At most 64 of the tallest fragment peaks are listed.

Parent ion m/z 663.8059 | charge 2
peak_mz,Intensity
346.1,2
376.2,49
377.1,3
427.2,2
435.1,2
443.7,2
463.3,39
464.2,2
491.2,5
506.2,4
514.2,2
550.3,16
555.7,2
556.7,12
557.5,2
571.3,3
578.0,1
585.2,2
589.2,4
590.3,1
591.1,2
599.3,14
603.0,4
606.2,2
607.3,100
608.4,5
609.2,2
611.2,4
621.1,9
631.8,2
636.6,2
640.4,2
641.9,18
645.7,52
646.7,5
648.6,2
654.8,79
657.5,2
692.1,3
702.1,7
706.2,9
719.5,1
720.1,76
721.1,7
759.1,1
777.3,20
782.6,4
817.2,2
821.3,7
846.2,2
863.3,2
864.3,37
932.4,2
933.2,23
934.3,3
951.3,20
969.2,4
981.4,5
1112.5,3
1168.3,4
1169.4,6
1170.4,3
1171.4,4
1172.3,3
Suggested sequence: [Acetyl]-SSEC[Carbamidomethyl]DVGSSK[TMT6plex] (0.99)
Intensity explained: 76%; Bonds covered: 9 of 9; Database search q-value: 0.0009; Protein: Sorbin and SH3 domain-containing protein 1 (Sorbs1, Q62417); Protein positions: 2-11; Species: Mus musculus
Assignments: 346.1 [b3], 376.2 [y1], 377.1 [y1+i], 463.3 [y2], 464.2 [y2+i], 491.2 [y7(2+)], 506.2 [b4], 550.3 [y3], 555.7 [y8(2+)], 589.2 [y4-H2O], 599.3 [y9(2+)], 603.0 [b5-H2O], 607.3 [y4], 608.4 [y4+i], 621.1 [b5], 654.8 [prec-H2O(2+)], 702.1 [b6-H2O], 706.2 [y5], 720.1 [b6], 721.1 [b6+i], 777.3 [b7], 846.2 [b8-H2O], 864.3 [b8], 933.2 [b9-H2O], 934.3 [b9-H2O+i], 951.3 [b9], 981.4 [y7]

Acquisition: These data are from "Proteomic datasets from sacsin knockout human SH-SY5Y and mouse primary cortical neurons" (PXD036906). The sample material stems from Mus musculus. Proteins were cut into peptides with trypsin. Fragmentation technique: CID. Fragment masses are of low resolution, good to about 0.5 m/z.